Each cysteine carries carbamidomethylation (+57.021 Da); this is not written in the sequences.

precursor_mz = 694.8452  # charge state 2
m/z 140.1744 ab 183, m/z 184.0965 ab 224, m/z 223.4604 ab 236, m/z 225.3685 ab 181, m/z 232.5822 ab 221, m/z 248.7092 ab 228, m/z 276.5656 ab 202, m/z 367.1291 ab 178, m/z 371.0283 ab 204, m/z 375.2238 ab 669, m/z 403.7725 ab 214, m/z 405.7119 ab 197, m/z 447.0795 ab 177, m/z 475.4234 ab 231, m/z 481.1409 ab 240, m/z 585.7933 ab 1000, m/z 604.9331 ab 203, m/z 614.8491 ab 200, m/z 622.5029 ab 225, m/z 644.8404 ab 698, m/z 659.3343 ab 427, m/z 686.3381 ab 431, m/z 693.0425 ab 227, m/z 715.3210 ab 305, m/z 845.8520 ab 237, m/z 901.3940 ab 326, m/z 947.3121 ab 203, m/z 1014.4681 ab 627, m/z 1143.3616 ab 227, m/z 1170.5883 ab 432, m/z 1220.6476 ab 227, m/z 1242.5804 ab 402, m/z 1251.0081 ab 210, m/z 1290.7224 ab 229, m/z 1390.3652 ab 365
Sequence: AFSGSHQDAIK[Succinyl]K
Confidence: 60%
Other possibilities: AFSGSHQDAIKK[Succinyl], probability 30%
Too few site-determining ions to place the modification firmly.
Precursor neutral mass: 1387.676 Da
Ions assigned (first sequence): 375.2238 y2; 1170.5883 y10; 585.7933 y10++; 659.3343 y11++; 715.3210 b7; 901.3940 b9; 1014.4681 b10; 1242.5804 b11; 686.3381 precursor-NH3++

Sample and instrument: This one is from Saccharomyces cerevisiae. Sample details: material: mitochondria (mitoplasts); genotype: wild type; extract: anti-succinyllysine enrichment. The protease used was trypsin. The measurements used LTQ Orbitrap Elite as the mass spectrometer and HCD for fragmentation.